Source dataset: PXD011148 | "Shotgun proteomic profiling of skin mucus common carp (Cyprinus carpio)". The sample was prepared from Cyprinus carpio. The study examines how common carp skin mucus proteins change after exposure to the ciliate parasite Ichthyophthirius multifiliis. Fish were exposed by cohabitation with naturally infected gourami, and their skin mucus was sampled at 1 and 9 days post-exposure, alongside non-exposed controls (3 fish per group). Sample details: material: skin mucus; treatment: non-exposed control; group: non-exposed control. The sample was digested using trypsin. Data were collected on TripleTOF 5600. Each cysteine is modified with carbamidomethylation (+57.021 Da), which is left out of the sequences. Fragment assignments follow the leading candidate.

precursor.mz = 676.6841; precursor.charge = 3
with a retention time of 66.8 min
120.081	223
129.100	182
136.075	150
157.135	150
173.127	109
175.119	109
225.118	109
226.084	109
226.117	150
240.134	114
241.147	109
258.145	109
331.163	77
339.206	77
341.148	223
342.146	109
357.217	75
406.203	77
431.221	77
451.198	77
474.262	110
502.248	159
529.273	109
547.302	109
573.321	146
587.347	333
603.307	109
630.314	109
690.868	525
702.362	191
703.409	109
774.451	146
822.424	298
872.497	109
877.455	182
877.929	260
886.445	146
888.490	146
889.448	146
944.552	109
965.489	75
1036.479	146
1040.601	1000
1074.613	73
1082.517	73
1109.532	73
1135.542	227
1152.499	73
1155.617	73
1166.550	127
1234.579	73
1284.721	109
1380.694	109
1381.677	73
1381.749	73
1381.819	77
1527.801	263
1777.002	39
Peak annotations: y(1)+ +R 175.119 | y(5)+ 587.347 | y(6)+ +D 702.362 | y(9)+ +PLK 1040.601 | y(10)+ +D 1155.617 | y(13)++ +PGA 690.868 | y(14)+ +F 1527.801 | b(3)+ +GSI 258.145 | y(16)-NH3++ 877.455 | b(3)-H2O+ 240.134 | PGA internal 226.117 | immonium F 120.081
ID: GSIQDFPGADPLKDAEVLR
Reliability: strong
Elemental formula: C89H142N24O30 | Calculated mass: 2027.0324 Da | Explained intensity: 37% | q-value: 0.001 | Precursor neutral mass: 2027.030 Da | Residues whose order the peaks leave open: G1-I3, Q4-D5, P7-A9, P11-K13, A15-L18